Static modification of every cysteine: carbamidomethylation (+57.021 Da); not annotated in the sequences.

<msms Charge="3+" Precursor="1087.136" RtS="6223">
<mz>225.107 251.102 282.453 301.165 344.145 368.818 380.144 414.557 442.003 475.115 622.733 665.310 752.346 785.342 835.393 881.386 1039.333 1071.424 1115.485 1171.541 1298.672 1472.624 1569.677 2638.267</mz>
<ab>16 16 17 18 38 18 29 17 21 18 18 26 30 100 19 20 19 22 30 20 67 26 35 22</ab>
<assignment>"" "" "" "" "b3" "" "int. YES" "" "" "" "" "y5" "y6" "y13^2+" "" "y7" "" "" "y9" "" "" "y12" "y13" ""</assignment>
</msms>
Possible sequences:
1) IDDIYGDQHLVCTCPPMEAYESPYEEK (highly likely, 90%)
PTMs: only the fixed ones | Monoisotopic mass: 3258.3832 Da | Matched intensity: 50% | Bond coverage: 7 of 26 | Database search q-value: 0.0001 | Protein: Glycine cleavage system P protein (GLDC, A0A671UM37)

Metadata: Sample species: Sparus aurata. Experimental condition: material: skin mucus; treatment: hypoxia. Proteins were subjected to digestion with trypsin. Run on Q Exactive.